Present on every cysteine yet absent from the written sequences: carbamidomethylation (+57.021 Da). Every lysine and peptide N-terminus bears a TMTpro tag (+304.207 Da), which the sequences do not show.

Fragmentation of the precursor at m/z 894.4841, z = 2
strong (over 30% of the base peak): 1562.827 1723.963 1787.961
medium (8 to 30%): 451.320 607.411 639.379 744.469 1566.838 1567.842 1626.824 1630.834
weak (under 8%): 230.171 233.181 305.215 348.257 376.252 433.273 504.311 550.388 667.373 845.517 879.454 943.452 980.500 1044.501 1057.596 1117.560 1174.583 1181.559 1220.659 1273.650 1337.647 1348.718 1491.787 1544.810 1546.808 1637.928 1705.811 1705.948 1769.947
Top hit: AGAYM(+15.99)ETHGVK
Estimated probability: 0.99
Next best: nothing close
Modifications: oxidation on M5 | Chemical formula: C66[13C]14H128N16[15N]4O23S | Calculated mass: 1786.9533 Da | Error: +0.2 ppm | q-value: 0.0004 | Source protein: Thioredoxin reductase 1, cytoplasmic-like (LOC103050303, A0A9F2N489) | Location: 336-346 | Taxon: Python bivittatus | Order not fixed by the main ion series: M5-E6
Peak identities:
* 1787.961 = prec
* 607.411 = y3
* 451.320 = y1
* 744.469 = y4
* 639.379 = a4
* 376.252 = b1
* 504.311 = b3
* 1348.718 = y10-CH4SO
* 845.517 = y5
* 667.373 = b4
* 1273.650 = b10-CH4SO
* 879.454 = b6-CH4SO
* 1117.560 = b8-CH4SO
* 980.500 = b7-CH4SO
* 1057.596 = y7-CH4SO
* 1174.583 = b9-CH4SO
* 305.215 = cleaved tag
* 550.388 = y2
* 1044.501 = b7
* 1220.659 = y8-CH4SO
* 1337.647 = b10
* 1181.559 = b8
* 943.452 = b6
* 433.273 = b2
* 348.257 = a1

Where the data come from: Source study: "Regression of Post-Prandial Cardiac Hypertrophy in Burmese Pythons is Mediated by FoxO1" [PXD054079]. organism=Python bivittatus. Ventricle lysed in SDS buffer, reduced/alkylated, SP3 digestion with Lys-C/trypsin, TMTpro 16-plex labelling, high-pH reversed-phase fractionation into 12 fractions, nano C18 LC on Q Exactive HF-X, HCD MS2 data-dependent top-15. Experimental condition: material: heart ventricle tissue; mixed: pooled feeding timepoints (TMT multiplex). Cleavage enzyme: trypsin. Source instrument: Q Exactive HF-X. Fragment m/z values are singly charged equivalents where a charge could be assigned, and as recorded otherwise.